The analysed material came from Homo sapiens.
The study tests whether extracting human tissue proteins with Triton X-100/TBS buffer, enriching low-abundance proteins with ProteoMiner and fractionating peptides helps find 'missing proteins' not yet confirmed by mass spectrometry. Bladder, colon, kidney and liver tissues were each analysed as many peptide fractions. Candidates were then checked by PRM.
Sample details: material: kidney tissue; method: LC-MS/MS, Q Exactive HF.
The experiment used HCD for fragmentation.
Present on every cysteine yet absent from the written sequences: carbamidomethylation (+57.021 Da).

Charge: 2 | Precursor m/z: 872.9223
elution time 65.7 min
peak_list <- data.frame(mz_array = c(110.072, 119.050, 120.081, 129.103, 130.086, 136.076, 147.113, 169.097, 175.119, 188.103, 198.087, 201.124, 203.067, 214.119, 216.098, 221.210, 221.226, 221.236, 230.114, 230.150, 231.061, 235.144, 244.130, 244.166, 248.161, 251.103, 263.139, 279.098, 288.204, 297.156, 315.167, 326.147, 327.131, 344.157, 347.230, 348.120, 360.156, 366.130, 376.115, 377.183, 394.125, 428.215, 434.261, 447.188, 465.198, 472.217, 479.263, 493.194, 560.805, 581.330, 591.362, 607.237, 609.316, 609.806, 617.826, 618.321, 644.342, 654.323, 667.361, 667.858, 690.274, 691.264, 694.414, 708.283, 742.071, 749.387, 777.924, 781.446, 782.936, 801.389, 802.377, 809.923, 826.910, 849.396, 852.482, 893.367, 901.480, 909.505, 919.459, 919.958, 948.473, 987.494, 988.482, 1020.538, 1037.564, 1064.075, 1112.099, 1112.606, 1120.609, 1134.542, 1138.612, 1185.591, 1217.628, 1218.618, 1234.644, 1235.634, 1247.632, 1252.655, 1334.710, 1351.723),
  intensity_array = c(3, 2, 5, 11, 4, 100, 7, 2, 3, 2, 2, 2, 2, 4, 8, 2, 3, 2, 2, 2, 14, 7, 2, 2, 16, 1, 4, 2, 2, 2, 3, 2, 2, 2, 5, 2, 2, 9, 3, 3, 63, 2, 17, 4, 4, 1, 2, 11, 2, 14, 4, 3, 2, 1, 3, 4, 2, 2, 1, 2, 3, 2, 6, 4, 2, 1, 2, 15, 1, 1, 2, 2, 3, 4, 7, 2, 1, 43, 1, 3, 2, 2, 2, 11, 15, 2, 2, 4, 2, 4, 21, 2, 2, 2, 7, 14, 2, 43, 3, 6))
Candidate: DDYVNTQGASLFSVTK - 0.99
Modifications: none
Chemical formula: C76H117N19O28
Bond coverage: 14 of 15
Organism: Homo sapiens
Measured neutral mass: 1743.830 Da
Stretches of unproven order: none
Ion assignments: 120.081 is imm. F, 129.103 is y1-H2O, 130.086 is y1-NH3, 136.076 is imm. Y, 147.113 is y1, 188.103 is internal NT-CO, 198.087 is internal NT-H2O, 201.124 is internal SL, 203.067 is a2, 214.119 is internal VN, 216.098 is internal NT, 230.114 is internal TQ, 230.150 is y2-H2O, 231.061 is b2, 235.144 is internal YV-CO, 248.161 is y2, 251.103 is internal DY-CO, 263.139 is internal YV, 279.098 is internal DY, 297.156 is internal VNT-H2O, 315.167 is internal VNT, 326.147 is internal NTQ-H2O, 344.157 is internal NTQ, 347.230 is y3, 366.130 is a3, 376.115 is b3-H2O, 377.183 is internal YVN, 394.125 is b3, 434.261 is y4, 465.198 is a4, 493.194 is b4, 560.805 is y11-H2O²⁺, 581.330 is y5, 607.237 is b5, 617.826 is y12-H2O²⁺, 618.321 is y12-NH3²⁺, 667.361 is y13-H2O²⁺, 667.858 is y13-NH3²⁺, 690.274 is b6-H2O, 691.264 is b6-NH3, 694.414 is y6, 708.283 is b6, 749.387 is y14-NH3²⁺, 781.446 is y7, 852.482 is y8, 893.367 is b8, 909.505 is y9, 1020.538 is y10-NH3, 1037.564 is y10, 1120.609 is y11-H2O, 1138.612 is y11, 1234.644 is y12-H2O, 1235.634 is y12-NH3, 1252.655 is y12, 1351.723 is y13